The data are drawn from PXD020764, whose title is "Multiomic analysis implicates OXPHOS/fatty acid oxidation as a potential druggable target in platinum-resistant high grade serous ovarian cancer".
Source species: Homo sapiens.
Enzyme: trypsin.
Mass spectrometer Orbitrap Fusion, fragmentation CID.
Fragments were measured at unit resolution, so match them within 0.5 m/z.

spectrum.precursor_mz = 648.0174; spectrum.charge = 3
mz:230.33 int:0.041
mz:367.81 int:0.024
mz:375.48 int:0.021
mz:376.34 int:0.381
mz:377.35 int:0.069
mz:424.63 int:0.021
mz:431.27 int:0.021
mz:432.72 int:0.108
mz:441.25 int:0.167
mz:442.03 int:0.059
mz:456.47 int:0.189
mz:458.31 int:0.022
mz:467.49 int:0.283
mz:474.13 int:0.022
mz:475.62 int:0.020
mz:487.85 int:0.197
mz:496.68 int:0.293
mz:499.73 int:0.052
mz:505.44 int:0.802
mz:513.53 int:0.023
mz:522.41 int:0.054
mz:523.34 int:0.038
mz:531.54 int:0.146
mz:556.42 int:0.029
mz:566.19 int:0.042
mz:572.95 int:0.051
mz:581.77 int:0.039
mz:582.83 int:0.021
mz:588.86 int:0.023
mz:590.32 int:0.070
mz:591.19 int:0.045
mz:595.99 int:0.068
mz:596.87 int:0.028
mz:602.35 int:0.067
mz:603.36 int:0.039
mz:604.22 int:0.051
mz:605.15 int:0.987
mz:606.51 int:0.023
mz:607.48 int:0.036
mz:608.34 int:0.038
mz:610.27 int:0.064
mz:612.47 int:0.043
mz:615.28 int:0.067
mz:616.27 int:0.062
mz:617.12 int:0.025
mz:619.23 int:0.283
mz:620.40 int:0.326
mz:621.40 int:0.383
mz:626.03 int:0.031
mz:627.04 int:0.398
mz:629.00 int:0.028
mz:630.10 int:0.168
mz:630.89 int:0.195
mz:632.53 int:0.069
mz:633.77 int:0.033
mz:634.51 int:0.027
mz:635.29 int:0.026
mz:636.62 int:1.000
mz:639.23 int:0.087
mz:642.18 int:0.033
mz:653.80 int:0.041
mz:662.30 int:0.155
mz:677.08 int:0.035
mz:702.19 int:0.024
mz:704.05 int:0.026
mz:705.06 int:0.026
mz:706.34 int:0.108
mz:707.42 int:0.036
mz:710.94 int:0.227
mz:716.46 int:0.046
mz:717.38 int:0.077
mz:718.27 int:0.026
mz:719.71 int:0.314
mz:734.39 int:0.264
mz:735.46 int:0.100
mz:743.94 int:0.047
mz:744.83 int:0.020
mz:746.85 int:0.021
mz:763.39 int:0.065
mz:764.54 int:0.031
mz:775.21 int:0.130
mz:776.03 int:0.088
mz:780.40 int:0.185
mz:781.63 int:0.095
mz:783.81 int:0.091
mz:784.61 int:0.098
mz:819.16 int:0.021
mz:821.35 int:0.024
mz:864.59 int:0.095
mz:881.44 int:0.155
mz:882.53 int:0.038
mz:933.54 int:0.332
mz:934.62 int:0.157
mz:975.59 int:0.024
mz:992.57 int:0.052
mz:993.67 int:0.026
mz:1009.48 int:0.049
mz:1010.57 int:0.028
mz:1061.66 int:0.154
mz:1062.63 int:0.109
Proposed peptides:
1. [TMT6plex]-LIYSGK[Acetyl]QM[Oxidation]NDEK[TMT6plex] 0.99
Mods: a TMT 6/10/11-plex tag on the N-terminus, acetylation on K6, oxidation on M8 and a TMT 6/10/11-plex tag on K12 | Formula: C79[13C]8H142N18[15N]2O27S | Error: +1.1 ppm | Intensity explained: 52% | Bond coverage: 9 of 11 | Species: Homo sapiens | Precursor neutral mass: 1941.030 Da | Order not fixed by the main ion series: L1-I2, Y3-S4
Ion assignments: 376.34 y1; 377.35 y1 13C; 441.25 y5++; 456.47 b2; 467.49 b6++; 505.44 y2 or y6++; 531.54 b7++; 590.32 y7++; 605.15 b8++; 619.23 y8++; 620.40 y3; 662.30 y9++ or b9++; 706.34 b4; 707.42 b4 13C; 716.46 y4-H2O; 717.38 y4-NH3; 718.27 y4-NH3 13C; 719.71 b10++; 734.39 y4; 735.46 y4 13C; 743.94 y10++; 763.39 b5; 764.54 b5 13C; 783.81 b11++; 881.44 y5; 882.53 y5 13C; 933.54 b6; 934.62 b6 13C; 1009.48 y6; 1010.57 y6 13C; 1061.66 b7; 1062.63 b7 13C